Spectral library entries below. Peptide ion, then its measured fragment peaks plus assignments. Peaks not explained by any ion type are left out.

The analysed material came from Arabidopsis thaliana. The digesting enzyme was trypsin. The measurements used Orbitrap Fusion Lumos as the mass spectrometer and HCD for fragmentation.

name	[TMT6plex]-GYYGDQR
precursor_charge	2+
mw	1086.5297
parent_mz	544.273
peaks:
112.0871 / 2 = immonium R-NH3
136.0759 / 4 = immonium Y
157.1087 / 2 = y1-H2O
158.0927 / 4 = y1-NH3
175.1192 / 14 = y1
230.1706 / 14 = tag ion
259.1973 / 2 = a1
285.1674 / 5 = y2-H2O
286.1516 / 12 = y2-NH3
287.1924 / 7 = b1
303.1782 / 100 = y2
384.1537 / 1 = internal YYG
422.2610 / 7 = a2
450.2563 / 13 = b2
475.2270 / 1 = y4
535.2673 / 1 = precursor-H2O 2+
585.3243 / 5 = a3
613.3197 / 10 = b3
621.2650 / 1 = y5-NH3
638.2908 / 2 = y5
670.3410 / 11 = b4
785.3679 / 77 = b5
801.3542 / 2 = y6
Match confidence: 99%